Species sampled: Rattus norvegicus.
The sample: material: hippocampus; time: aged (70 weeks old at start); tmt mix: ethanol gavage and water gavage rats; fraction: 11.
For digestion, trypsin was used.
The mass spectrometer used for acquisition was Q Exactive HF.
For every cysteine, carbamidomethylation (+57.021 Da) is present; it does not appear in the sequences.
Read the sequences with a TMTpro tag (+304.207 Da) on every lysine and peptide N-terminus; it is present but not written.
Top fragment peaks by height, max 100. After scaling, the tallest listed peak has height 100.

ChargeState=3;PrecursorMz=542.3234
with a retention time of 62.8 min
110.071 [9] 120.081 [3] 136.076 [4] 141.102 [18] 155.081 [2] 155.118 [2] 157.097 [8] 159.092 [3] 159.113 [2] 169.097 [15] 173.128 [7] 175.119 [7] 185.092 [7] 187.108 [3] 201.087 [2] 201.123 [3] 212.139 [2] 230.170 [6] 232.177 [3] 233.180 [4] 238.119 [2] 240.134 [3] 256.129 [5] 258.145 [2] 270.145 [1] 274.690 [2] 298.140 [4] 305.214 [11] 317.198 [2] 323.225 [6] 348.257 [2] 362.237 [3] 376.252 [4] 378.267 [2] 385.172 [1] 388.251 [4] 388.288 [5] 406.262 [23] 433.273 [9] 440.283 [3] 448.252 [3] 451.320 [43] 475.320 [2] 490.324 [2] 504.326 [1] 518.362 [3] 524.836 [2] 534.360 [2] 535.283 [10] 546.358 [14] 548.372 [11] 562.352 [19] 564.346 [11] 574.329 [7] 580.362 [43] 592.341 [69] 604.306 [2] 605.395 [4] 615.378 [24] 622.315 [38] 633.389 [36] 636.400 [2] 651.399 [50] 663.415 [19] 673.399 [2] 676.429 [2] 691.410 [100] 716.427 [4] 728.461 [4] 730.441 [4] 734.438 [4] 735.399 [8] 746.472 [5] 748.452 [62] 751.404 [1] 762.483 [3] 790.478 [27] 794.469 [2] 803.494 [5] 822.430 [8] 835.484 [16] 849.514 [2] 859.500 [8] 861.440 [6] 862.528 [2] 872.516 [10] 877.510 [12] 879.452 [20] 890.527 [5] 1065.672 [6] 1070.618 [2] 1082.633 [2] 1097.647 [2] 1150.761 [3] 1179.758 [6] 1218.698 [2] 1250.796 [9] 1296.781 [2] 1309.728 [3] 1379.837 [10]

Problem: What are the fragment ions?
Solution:
mz,ion
451.320,y1+
580.362,y2+
651.399,y3+
748.452,y4+
835.484,y5+
406.262,b1+
592.341,b2+
691.410,b3+
790.478,b4+
877.510,b5+
562.352,y2-H2O+
633.389,y3-H2O+
317.198,y3-H2O++
730.441,y4-H2O+
574.329,b2-H2O+
673.399,b3-H2O+
859.500,b5-H2O+
378.267,a1+
564.346,a2+
663.415,a3+
762.483,a4+
849.514,a5+
141.102,internal PA-CO
157.097,internal SP-CO
159.113,internal VS-CO
169.097,internal PA
185.092,internal SP
187.108,internal VS
201.087,internal AE
238.119,internal SPA-H2O
256.129,internal SPA
298.140,internal PAE
385.172,internal SPAE
159.092,Imm-W
305.214,intact tag

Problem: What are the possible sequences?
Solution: TWVVSPAEK
How sure: secure
Alternatives: n/a

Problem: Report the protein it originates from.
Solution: Epidermal growth factor receptor substrate 15 (Eps15, A7BFV9), residues 217 to 225.